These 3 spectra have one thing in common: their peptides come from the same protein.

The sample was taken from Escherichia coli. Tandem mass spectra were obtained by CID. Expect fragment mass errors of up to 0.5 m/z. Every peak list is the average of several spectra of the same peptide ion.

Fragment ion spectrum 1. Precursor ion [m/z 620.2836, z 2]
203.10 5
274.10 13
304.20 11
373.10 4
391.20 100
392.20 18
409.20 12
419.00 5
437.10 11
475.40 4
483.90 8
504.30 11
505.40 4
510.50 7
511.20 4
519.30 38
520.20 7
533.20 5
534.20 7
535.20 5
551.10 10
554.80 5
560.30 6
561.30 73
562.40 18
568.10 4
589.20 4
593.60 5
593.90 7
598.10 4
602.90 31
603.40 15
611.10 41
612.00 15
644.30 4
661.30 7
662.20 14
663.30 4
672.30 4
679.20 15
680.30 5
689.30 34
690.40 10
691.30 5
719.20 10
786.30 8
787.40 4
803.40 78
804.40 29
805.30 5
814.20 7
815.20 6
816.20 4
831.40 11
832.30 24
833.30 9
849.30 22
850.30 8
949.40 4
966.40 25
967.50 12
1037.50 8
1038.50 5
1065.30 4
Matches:
1) SDAYNQGLSER (almost certain, 99%)
Fragment matches:
203.10 5 b2+
274.10 13 b3+
304.20 11 y2+
373.10 4 y3-H2O+
391.20 100 y3+
392.20 18 y3+ isotope
409.20 12 a4+
419.00 5 none
437.10 11 b4+
475.40 4 none
483.90 8 y8++
504.30 11 y4+
505.40 4 y4+ isotope
510.50 7 none
511.20 4 none
519.30 38 y9++
520.20 7 none
533.20 5 b5-H2O+
534.20 7 b5-NH3+
535.20 5 none
551.10 10 b5+
554.80 5 none
560.30 6 none
561.30 73 y5+
562.40 18 y5+ isotope
568.10 4 none
589.20 4 none
593.60 5 none
593.90 7 none
598.10 4 none
602.90 31 none
603.40 15 none
611.10 41 p-H2O++
612.00 15 none
644.30 4 none
661.30 7 b6-H2O+
662.20 14 b6-NH3+
663.30 4 b6-NH3+ isotope
672.30 4 y6-NH3+
679.20 15 b6+
680.30 5 b6+ isotope
689.30 34 y6+
690.40 10 y6+ isotope
691.30 5 none
719.20 10 b7-NH3+
786.30 8 y7-NH3+
787.40 4 y7-NH3+ isotope
803.40 78 y7+
804.40 29 y7+ isotope
805.30 5 none
814.20 7 none
815.20 6 none
816.20 4 none
831.40 11 b8-H2O+
832.30 24 b8-NH3+
833.30 9 b8-NH3+ isotope
849.30 22 b8+
850.30 8 b8+ isotope
949.40 4 y8-NH3+
966.40 25 y8+
967.50 12 y8+ isotope
1037.50 8 y9+
1038.50 5 y9+ isotope
1065.30 4 b10+

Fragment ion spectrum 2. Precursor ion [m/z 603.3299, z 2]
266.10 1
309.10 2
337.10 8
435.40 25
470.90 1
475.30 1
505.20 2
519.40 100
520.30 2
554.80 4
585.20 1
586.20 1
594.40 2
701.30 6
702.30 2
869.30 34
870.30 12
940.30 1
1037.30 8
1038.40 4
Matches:
1) PAPAPAPEVQTK (almost certain, 99%)
Fragment matches:
266.10 1 b3+
309.10 2 none
337.10 8 b4+
435.40 25 y8++
470.90 1 none
475.30 1 y4+
505.20 2 b6+
519.40 100 y10++
520.30 2 none
554.80 4 y11++
585.20 1 none
586.20 1 none
594.40 2 none
701.30 6 y6+
702.30 2 y6+ isotope
869.30 34 y8+
870.30 12 y8+ isotope
940.30 1 none
1037.30 8 y10+
1038.40 4 y10+ isotope

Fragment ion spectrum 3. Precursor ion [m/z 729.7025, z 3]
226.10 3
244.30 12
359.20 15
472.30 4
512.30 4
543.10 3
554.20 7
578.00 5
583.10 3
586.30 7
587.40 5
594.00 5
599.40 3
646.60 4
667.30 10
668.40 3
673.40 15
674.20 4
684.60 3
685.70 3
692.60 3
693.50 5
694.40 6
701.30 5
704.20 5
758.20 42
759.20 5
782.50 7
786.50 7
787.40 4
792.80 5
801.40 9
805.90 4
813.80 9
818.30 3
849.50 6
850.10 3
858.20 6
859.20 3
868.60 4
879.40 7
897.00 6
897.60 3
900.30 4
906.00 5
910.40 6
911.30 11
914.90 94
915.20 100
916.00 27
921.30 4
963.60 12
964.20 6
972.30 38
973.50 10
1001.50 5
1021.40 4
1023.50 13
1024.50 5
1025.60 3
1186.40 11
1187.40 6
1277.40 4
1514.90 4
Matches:
1) PEGQAALDQLYSQLSNLDPK (almost certain, 99%)
Fragment matches:
226.10 3 y2-H2O+
244.30 12 y2+
359.20 15 y3+
472.30 4 y4+
512.30 4 b10++
543.10 3 none
554.20 7 b6+
578.00 5 none
583.10 3 y10++
586.30 7 y5+
587.40 5 none
594.00 5 b11++
599.40 3 none
646.60 4 none
667.30 10 b7+
668.40 3 b7+ isotope
673.40 15 y6+
674.20 4 none
684.60 3 none
685.70 3 none
692.60 3 none
693.50 5 none
694.40 6 none
701.30 5 b13++
704.20 5 none
758.20 42 b14++
759.20 5 none
782.50 7 b8+
786.50 7 y7+
787.40 4 y7+ isotope
792.80 5 none
801.40 9 b15++
805.90 4 none
813.80 9 none
818.30 3 none
849.50 6 b16-H2O++
850.10 3 none
858.20 6 none
859.20 3 none
868.60 4 none
879.40 7 none
897.00 6 none
897.60 3 none
900.30 4 none
906.00 5 b17-H2O++
910.40 6 b9+
911.30 11 none
914.90 94 none
915.20 100 b17++
916.00 27 none
921.30 4 none
963.60 12 b18-H2O++
964.20 6 none
972.30 38 b18++ or y18-H2O++
973.50 10 none
1001.50 5 y9+
1021.40 4 none
1023.50 13 b10+
1024.50 5 b10+ isotope
1025.60 3 none
1186.40 11 b11+
1187.40 6 b11+ isotope
1277.40 4 none
1514.90 4 b14+

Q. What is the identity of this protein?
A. Outer membrane protein A (ompA, P0A910).

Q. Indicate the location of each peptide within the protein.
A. PAPAPAPEVQTK (202-213), PEGQAALDQLYSQLSNLDPK (232-251), SDAYNQGLSER (266-276).

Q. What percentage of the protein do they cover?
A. covered=43; length=346 residues; coverage=12%